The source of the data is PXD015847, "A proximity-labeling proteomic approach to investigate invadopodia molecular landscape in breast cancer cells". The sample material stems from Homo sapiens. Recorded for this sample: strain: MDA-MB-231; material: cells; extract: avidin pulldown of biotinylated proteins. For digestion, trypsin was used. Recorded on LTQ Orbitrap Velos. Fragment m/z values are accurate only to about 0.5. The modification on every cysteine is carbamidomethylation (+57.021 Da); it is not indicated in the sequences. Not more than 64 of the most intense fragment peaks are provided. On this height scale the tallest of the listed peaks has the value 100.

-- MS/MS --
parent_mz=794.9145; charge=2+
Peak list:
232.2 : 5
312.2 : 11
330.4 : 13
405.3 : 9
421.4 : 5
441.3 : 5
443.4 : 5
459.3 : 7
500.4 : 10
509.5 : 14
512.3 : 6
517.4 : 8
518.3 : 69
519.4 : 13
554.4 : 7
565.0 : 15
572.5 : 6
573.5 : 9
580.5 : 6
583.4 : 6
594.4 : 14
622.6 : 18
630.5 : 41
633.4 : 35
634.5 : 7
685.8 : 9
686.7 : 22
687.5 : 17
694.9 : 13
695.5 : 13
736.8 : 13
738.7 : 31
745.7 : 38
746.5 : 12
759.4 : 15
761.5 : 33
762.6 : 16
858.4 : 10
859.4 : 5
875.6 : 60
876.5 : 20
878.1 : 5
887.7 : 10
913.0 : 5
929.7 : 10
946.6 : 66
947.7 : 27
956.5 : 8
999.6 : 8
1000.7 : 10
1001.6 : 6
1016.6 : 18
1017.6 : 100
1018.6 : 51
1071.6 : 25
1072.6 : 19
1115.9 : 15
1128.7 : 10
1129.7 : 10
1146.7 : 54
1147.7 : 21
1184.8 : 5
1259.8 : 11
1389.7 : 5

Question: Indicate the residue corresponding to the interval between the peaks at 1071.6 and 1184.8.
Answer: They sit 113.2 apart, and that matches leucine or isoleucine (L/I) (residue mass 113.1).

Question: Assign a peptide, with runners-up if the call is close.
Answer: LSELEAANKDLTER (99%)

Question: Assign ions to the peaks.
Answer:
- y3, 405.3
- y4, 518.3
- y5, 633.4
- y6, 761.5
- y7, 875.6
- y8, 946.6
- y9, 1017.6
- y9 2+, 509.5
- y10, 1146.7
- y11, 1259.8
- y11 2+, 630.5
- y12 2+, 694.9
- y13 2+, 738.7
- b3, 330.4
- b4, 443.4
- b5, 572.5
- b9, 956.5
- b10, 1071.6
- b11, 1184.8
- y9-H2O, 999.6
- y9-NH3, 1000.7
- y10-H2O, 1128.7
- y10-H2O 2+, 565.0
- b3-H2O, 312.2
- b5-H2O, 554.4
- y4-H2O or y9-H2O 2+, 500.4
- y4 isotope, 519.4
- y5 isotope, 634.5
- y6 isotope, 762.6
- y7 isotope, 876.5
- y8 isotope, 947.7
- y9-NH3 isotope, 1001.6
- y9 isotope, 1018.6
- b10 isotope, 1072.6
- y10 isotope, 1147.7

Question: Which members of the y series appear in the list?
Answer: y3, y4, y5, y6, y7, y8, y9, y10, y11, y12 and y13.

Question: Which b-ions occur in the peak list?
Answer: b3, b4, b5, b9, b10 and b11.